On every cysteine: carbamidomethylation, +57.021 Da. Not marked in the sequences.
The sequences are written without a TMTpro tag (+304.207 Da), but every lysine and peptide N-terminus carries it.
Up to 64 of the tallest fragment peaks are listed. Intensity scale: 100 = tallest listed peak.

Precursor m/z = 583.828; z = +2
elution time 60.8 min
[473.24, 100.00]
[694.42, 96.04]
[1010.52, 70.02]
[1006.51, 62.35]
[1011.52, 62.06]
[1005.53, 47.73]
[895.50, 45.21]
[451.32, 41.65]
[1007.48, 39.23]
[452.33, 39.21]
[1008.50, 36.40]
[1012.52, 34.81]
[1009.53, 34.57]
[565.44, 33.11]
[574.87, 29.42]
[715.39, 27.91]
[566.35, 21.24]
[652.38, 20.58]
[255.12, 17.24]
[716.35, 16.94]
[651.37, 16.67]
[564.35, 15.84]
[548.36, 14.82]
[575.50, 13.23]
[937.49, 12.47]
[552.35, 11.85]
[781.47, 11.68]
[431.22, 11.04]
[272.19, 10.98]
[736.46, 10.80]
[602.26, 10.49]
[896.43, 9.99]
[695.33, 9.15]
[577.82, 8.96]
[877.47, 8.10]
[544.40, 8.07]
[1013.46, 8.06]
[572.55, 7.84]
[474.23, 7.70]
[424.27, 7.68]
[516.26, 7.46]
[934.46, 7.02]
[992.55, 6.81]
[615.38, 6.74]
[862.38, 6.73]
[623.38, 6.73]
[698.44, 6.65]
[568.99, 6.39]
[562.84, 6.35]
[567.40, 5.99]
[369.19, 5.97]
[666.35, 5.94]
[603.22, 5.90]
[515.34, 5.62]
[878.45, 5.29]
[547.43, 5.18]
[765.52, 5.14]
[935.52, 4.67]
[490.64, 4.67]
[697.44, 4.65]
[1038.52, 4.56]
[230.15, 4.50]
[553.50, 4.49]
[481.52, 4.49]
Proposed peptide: FLESNPR
Conf.: 99%
Other contenders: nothing close
Modified residues: only the fixed ones
Chemical formula: C46[13C]7H84N12[15N]2O15
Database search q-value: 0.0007
Protein: Cystathionine gamma-lyase (Cth, P18757)
Residues the ladder does not order: none
Fragment ions:
  255.12 y2-NH3
  272.19 y2
  369.19 y3-NH3
  424.27 a1
  473.24 y4
  474.23 y4 iso1
  547.43 b2-H2O
  548.36 b2-NH3
  565.44 b2
  574.87 p-H2O 2+
  602.26 y5
  666.35 a3
  694.42 b3
  695.33 b3 iso1
  697.44 y6-H2O
  698.44 y6-NH3
  715.39 y6
  716.35 y6 iso1
  781.47 b4
  877.47 b5-H2O
  895.50 b5
  896.43 b5 iso1
  992.55 b6

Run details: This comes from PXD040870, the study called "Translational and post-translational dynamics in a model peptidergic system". organism=Rattus norvegicus. Experimental condition: strain: Sprague Dawley; material: supraoptic nucleus (neuronal cell bodies); group: treatments mixed within TMT plex: control and 48 h water deprivation; fraction: 12. Digested with trypsin. Acquisition details: instrument Orbitrap Fusion Lumos, fragmentation CID. Fragment masses are of low resolution, good to about 0.5 m/z.